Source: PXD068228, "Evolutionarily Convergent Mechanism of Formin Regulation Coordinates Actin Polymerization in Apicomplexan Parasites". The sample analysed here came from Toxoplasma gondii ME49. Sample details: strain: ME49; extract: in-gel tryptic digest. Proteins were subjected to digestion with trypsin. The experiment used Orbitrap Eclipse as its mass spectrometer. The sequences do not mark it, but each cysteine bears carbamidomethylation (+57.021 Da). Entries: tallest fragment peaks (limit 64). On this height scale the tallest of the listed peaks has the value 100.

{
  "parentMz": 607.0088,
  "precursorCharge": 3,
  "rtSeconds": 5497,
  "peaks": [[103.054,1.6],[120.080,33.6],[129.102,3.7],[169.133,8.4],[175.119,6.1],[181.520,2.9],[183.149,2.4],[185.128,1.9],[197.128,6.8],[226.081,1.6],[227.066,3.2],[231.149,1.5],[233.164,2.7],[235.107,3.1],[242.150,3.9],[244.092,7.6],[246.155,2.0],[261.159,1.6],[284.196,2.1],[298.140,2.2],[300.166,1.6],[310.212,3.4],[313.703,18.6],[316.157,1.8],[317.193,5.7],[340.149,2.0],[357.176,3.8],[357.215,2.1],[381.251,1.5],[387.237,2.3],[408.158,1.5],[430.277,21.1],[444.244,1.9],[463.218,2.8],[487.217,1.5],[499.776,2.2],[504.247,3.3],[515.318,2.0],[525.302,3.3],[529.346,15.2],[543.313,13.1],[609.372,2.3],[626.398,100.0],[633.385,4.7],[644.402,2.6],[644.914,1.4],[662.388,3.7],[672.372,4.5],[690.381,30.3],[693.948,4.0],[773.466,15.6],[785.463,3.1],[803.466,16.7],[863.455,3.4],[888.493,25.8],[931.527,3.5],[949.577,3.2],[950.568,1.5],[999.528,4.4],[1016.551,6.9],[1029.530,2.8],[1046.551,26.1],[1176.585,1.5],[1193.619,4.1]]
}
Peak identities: 626.398 (y6), 120.080 (imm F), 690.381 (b6), 1046.551 (b9), 888.493 (y8), 430.277 (y4), 313.703 (y6^2), 803.466 (b7), 773.466 (y7), 529.346 (y5), 543.313 (b5), 169.133 (PV-CO internal), 244.092 (QD internal), 1016.551 (y9), 197.128 (PV internal), 175.119 (y1), 317.193 (y3), 672.372 (b6-H2O), 999.528 (y9-NH3), 1193.619 (b10), 242.150 (LQ internal), 357.176 (LQD internal), 662.388 (a6), 931.527 (b8), 310.212 (PVL internal), 504.247 (FLQD internal), 525.302 (b5-H2O), 1029.530 (b9-NH3), 463.218 (ESVF internal), 233.164 (FL-CO internal), 609.372 (y6-NH3), 387.237 (y7^2), 499.776 (y9-H2O^2), 357.215 (b3), 284.196 (VLA internal), 515.318 (a5), 246.155 (y2), 185.128 (LA internal), 444.244 (b4), 300.166 (y3-NH3), 261.159 (FL internal), 381.251 (PVLA internal), 1176.585 (b10-NH3)
Ranked matches: {"KVESVFLQDFPVLAAR": "near certain"}
PTMs: none
Precursor error: +0.3 ppm
Share of listed intensity explained: 89%
Bond coverage: 13 of 15
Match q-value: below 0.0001
From protein: WD-40 repeat protein (TGME49_234610, S8EWL0)
Location: 414-429
Protein's organism: Toxoplasma gondii
Stretches of unproven order: K1-E3